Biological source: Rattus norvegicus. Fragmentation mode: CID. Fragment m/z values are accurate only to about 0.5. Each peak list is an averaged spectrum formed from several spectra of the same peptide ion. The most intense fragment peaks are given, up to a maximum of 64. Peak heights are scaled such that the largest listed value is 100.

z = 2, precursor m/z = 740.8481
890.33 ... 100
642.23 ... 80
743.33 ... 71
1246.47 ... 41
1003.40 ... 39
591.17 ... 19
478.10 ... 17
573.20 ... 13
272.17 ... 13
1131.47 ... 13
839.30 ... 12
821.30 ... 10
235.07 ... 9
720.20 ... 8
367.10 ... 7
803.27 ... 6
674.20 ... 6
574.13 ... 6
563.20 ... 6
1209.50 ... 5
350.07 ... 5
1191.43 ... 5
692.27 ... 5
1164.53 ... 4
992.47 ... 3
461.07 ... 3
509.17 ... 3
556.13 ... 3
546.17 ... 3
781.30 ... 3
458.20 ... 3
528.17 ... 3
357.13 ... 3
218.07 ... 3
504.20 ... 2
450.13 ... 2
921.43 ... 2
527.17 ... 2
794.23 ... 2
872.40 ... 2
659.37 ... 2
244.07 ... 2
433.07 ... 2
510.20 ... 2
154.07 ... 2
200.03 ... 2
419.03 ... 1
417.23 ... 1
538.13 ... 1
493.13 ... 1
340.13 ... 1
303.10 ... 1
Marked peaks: 235.07 b2, 272.17 y2, 350.07 b3, 450.13 a4, 458.20 y3, 461.07 b4-NH3, 478.10 b4, 527.17 y4-H2O, 528.17 y4-NH3, 563.20 a5, 573.20 b5-H2O, 591.17 b5, 642.23 y5, 720.20 b6-H2O, 743.33 y6, 821.30 b7-H2O, 839.30 b7, 872.40 y7-H2O, 890.33 y7, 1003.40 y8, 1131.47 y9, 1191.43 b10-H2O, 1209.50 b10, 1246.47 y10
Match: SM[Oxidation]DQLFTPSWPR (high)
Modifications: oxidation on M2
Chemical formula: C66H97N17O20S
Calculated monoisotopic mass: 1479.6816 Da
Explained intensity: 86%
Order not shown by the fragments: S1-M2, P8-S9, P11-R12